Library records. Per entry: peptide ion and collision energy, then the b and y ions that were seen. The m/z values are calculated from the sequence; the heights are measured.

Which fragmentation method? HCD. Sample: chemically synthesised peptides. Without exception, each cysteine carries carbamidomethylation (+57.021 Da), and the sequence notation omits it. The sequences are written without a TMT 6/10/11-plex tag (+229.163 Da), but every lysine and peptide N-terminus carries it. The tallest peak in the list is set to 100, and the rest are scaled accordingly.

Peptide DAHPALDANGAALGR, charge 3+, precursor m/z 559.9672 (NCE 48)
[175.119,19%] [y1+] [232.140,8%] [y2+] [277.150,32%] [b3++]
[325.677,9%] [b4++] [345.197,77%] [b1+] [361.195,11%] [b5++]
[416.234,100%] [b2+] [417.737,1%] [b6++] [475.251,6%] [b7++]
[487.299,4%] [y5+] [544.320,12%] [y6+] [553.293,96%] [b3+]
[658.363,7%] [y7+] [729.400,17%] [y8+] [844.427,7%] [y9+]
[957.511,4%] [y10+] [1028.548,2%] [y11+]

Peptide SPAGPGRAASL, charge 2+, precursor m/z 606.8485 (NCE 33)
[132.102,2%] [y1+] [219.134,14%] [y2+] [290.171,2%] [y3+]
[317.202,100%] [b1+] [426.748,26%] [b7++] [448.751,10%] [y10++]
[462.267,5%] [b8++] [485.292,17%] [b3+] [497.785,12%] [b9++]
[541.301,20%] [b10++] [542.314,23%] [b4+] [671.383,7%] [y7+]
[728.405,10%] [y8+] [799.442,3%] [y9+] [896.495,79%] [y10+]

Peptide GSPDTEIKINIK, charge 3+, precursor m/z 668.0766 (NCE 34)
[287.192,12%] [b1+] [374.224,38%] [b2+] [376.276,40%] [y1+]
[489.360,14%] [y2+] [537.376,20%] [y5++] [586.303,60%] [b4+]
[593.918,43%] [y6++] [603.403,36%] [y3+] [643.871,68%] [b8++]
[687.351,5%] [b5+] [700.414,29%] [b9++] [708.963,100%] [y8++]
[716.487,29%] [y4+] [757.435,35%] [b10++] [813.977,16%] [b11++]
[815.003,47%] [y10++] [816.394,23%] [b6+] [858.519,7%] [y11++]
[929.478,7%] [b7+] [1073.745,3%] [y5+]

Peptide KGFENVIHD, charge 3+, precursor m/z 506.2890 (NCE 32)
[271.104,42%] [y2+] [384.188,3%] [y3+] [396.263,2%] [b3++]
[460.784,9%] [b4++] [517.805,73%] [b5++] [567.340,100%] [b6++]
[623.882,47%] [b7++] [1034.604,1%] [b5+] [1133.672,1%] [b6+]

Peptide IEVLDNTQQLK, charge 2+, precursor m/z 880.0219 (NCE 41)
[343.254,38%] [b1+] [376.276,38%] [y1+] [472.297,100%] [b2+]
[489.360,18%] [y2+] [571.365,37%] [b3+] [617.418,11%] [y3+]
[684.449,16%] [b4+] [745.477,5%] [y4+] [799.476,34%] [b5+]
[846.525,4%] [y5+] [913.519,12%] [b6+] [960.568,6%] [y6+]
[1014.567,5%] [b7+] [1075.594,3%] [y7+] [1142.625,4%] [b8+]
[1188.679,2%] [y8+] [1270.684,2%] [b9+] [1287.747,1%] [y9+]

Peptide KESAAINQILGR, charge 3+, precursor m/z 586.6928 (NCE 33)
[175.119,15%] [y1+] [232.140,3%] [y2+] [294.218,6%] [b1++]
[345.224,6%] [y3+] [358.739,18%] [b2++] [402.255,12%] [b3++]
[437.774,15%] [b4++] [458.309,6%] [y4+] [473.292,35%] [b5++]
[529.834,24%] [b6++] [586.367,100%] [y5+] [586.856,38%] [b7++]
[650.885,38%] [b8++] [700.410,12%] [y6+] [707.427,12%] [b9++]
[763.969,3%] [b10++] [792.480,6%] [b11++] [813.494,6%] [y7+]
[884.531,6%] [y8+] [955.568,3%] [y9+] [1042.600,6%] [y10+]
[1171.643,3%] [y11+]

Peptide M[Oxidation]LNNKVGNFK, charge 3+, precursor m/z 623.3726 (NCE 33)
[376.276,49%] [y1+] [377.206,34%] [b1+] [490.290,10%] [b2+]
[523.344,25%] [y2+] [538.320,47%] [b5++] [575.871,26%] [y6++]
[587.855,69%] [b6++] [616.365,20%] [b7++] [632.893,44%] [y7++]
[637.387,27%] [y3+] [673.387,18%] [b8++] [689.914,47%] [y8++]
[694.409,100%] [y4+] [746.456,69%] [y9++] [793.477,38%] [y5+]

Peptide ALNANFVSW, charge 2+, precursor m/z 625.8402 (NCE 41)
[205.097,31%] [y1+] [292.129,19%] [y2+] [301.207,22%] [b1+]
[414.291,23%] [b2+] [528.334,46%] [b3+] [599.371,43%] [b4+]
[713.414,100%] [b5+] [860.483,23%] [b6+]

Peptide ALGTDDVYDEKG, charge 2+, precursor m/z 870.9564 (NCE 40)
[301.207,100%] [b1+] [414.291,34%] [b2+] [433.297,32%] [y2+]
[471.313,19%] [b3+] [562.340,52%] [y3+] [572.361,6%] [b4+]
[677.367,17%] [y4+] [687.387,31%] [b5+] [802.414,68%] [b6+]
[840.430,14%] [y5+] [901.483,12%] [b7+] [939.498,13%] [y6+]
[1054.525,6%] [y7+] [1064.546,5%] [b8+] [1169.552,3%] [y8+]
[1179.573,14%] [b9+] [1308.616,3%] [b10+] [1327.621,3%] [y10+]
[1440.706,3%] [y11+]

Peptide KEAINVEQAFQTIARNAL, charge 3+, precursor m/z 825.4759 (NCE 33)
[132.102,1%] [y1+] [203.139,2%] [y2+] [294.218,4%] [b1++]
[317.182,2%] [y3+] [358.739,22%] [b2++] [394.258,32%] [b3++]
[450.800,29%] [b4++] [473.283,13%] [y4+] [507.821,100%] [b5++]
[544.320,23%] [y5+] [557.355,61%] [b6++] [587.428,4%] [b1+]
[621.877,94%] [b7++] [657.404,17%] [y6+] [685.906,85%] [b8++]
[716.471,5%] [b2+] [721.424,74%] [b9++] [758.452,71%] [y7+]
[787.508,6%] [b3+] [794.959,20%] [b10++] [858.988,12%] [b11++]
[886.510,29%] [y8+] [900.592,7%] [b4+] [909.512,5%] [b12++]
[966.054,2%] [b13++] [1001.572,2%] [b14++] [1014.635,11%] [b5+]
[1033.579,34%] [y9+] [1079.623,1%] [b15++] [1104.616,27%] [y10+]
[1113.703,5%] [b6+] [1232.675,17%] [y11+] [1242.746,9%] [b7+]
[1361.717,15%] [y12+] [1370.804,2%] [b8+] [1441.842,2%] [b9+]
[1460.786,2%] [y13+] [1574.828,2%] [y14+]

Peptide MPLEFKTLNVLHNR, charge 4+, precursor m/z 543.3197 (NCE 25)
[175.119,8%] [y1+] [213.614,4%] [y3++] [270.156,8%] [y4++]
[289.162,4%] [y2+] [319.690,4%] [y5++] [361.211,8%] [b1+]
[376.712,8%] [y6++] [426.221,35%] [y3+] [483.778,4%] [y8++]
[490.963,4%] [y10+++] [539.305,100%] [y4+] [571.348,12%] [b3+]
[602.862,31%] [b6++] [638.373,12%] [y5+] [653.386,35%] [b7++]
[662.407,4%] [y9++] [700.390,12%] [b4+] [709.928,15%] [b8++]
[735.941,4%] [y10++] [752.416,42%] [y6+] [766.949,23%] [b9++]
[816.483,19%] [b10++] [865.500,4%] [y7+]

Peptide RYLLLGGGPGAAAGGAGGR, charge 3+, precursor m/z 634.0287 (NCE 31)
[175.119,12%] [y1+] [193.639,3%] [b1++] [232.140,1%] [y2+]
[273.143,1%] [y7++] [275.171,3%] [b2++] [289.162,5%] [y3+]
[331.713,6%] [b3++] [360.199,3%] [y4+] [386.271,3%] [b1+]
[388.255,15%] [b4++] [417.220,12%] [y5+] [421.217,70%] [y11++]
[444.797,35%] [b5++] [449.728,9%] [y12++] [473.308,17%] [b6++]
[474.242,63%] [y6+] [478.239,2%] [y13++] [501.819,15%] [b7++]
[506.750,2%] [y14++] [530.329,55%] [b8++] [545.279,76%] [y7+]
[563.292,5%] [y15++] [578.856,13%] [b9++] [607.366,72%] [b10++]
[616.316,98%] [y8+] [642.885,100%] [b11++] [662.419,3%] [b3+]
[678.404,85%] [b12++] [687.353,28%] [y9+] [713.922,42%] [b13++]
[742.433,15%] [b14++] [744.375,44%] [y10+] [770.943,13%] [b15++]
[775.503,11%] [b4+] [806.462,10%] [b16++] [834.973,8%] [b17++]
[841.427,33%] [y11+] [863.484,13%] [b18++] [888.587,12%] [b5+]
[898.449,10%] [y12+] [945.608,10%] [b6+] [955.470,11%] [y13+]
[1002.630,17%] [b7+] [1012.492,39%] [y14+] [1059.651,48%] [b8+]
[1125.576,10%] [y15+] [1213.725,5%] [b10+] [1238.660,3%] [y16+]
[1284.763,4%] [b11+]

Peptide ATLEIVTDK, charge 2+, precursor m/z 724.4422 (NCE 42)
[301.207,51%] [b1+] [376.276,89%] [y1+] [402.255,59%] [b2+]
[491.303,15%] [y2+] [515.339,33%] [b3+] [574.342,2%] [y8++]
[592.350,28%] [y3+] [644.382,100%] [b4+] [691.419,20%] [y4+]
[757.466,32%] [b5+] [804.503,9%] [y5+] [856.534,11%] [b6+]
[933.545,6%] [y6+] [957.582,2%] [b7+] [1046.630,4%] [y7+]
[1072.609,5%] [b8+] [1147.677,2%] [y8+]

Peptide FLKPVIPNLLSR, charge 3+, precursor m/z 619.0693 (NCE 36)
[175.119,33%] [y1+] [262.151,4%] [y2+] [350.211,4%] [y6++]
[375.235,4%] [y3+] [377.239,27%] [b1+] [424.294,85%] [b3++]
[472.820,5%] [b4++] [488.319,5%] [y4+] [490.323,19%] [b2+]
[522.354,75%] [b5++] [578.897,100%] [b6++] [602.362,5%] [y5+]
[683.443,25%] [y10++] [684.444,67%] [b8++] [699.415,76%] [y6+]
[739.985,24%] [y11++] [740.986,34%] [b9++] [797.528,8%] [b10++]
[812.499,16%] [y7+] [841.044,13%] [b11++] [847.581,7%] [b3+]
[911.567,6%] [y8+] [1008.620,98%] [y9+] [1043.702,6%] [b5+]
[1156.786,9%] [b6+] [1365.878,2%] [y10+]